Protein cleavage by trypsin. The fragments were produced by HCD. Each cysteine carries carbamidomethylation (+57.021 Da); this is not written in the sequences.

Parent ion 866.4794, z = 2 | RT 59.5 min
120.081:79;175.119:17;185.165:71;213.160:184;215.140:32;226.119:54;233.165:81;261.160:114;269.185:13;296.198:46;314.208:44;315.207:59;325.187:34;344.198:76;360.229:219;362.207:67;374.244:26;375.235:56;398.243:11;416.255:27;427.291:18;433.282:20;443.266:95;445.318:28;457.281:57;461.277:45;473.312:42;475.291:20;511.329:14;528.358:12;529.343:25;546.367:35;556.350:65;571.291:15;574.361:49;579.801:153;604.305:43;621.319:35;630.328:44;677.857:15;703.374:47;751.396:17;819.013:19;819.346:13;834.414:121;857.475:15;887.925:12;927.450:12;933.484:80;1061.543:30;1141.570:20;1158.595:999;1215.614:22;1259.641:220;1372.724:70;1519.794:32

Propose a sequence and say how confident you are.
VLFLTPQVMVNDLSR
Match probability: 99%

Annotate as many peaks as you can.
| m/z | ion |
|---|---|
| 175.119 | y1 +R |
| 375.235 | y3 +LS |
| 604.305 | y5 +ND |
| 703.374 | y6 +V |
| 834.414 | y7 +M |
| 933.484 | y8 +V |
| 1061.543 | y9 +Q |
| 1158.595 | y10 +P |
| 579.801 | y10++ |
| 1259.641 | y11 +T |
| 630.328 | y11++ |
| 1372.724 | y12 +L |
| 1519.794 | y13 +F |
| 213.160 | b2 +VL |
| 360.229 | b3 +F |
| 473.312 | b4 +L |
| 574.361 | b5 +T |
| 1141.570 | y10-NH3 |
| 571.291 | y10-NH3++ |
| 621.319 | y11-H2O++ |
| 677.857 | y12-H2O++ |
| 751.396 | y13-H2O++ |
| 556.350 | b5-H2O |
| 185.165 | a2 |
| 445.318 | a4 |
| 546.367 | a5 |
| 857.475 | parent-H2O++ |
| 215.140 | int. LT |
| 226.119 | int. PQ |
| 233.165 | int. LF-CO |
| 261.160 | int. LF |
| 325.187 | int. PQV |
| 344.198 | int. FLT-H2O |
| 362.207 | int. FLT |
| 374.244 | int. LFL |
| 475.291 | int. LFLT |
| 120.081 | imm(F) |

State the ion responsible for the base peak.
At m/z 1158.595 the ion is y10, which denotes the last 10 residues (PQVMVNDLSR), charge 1+.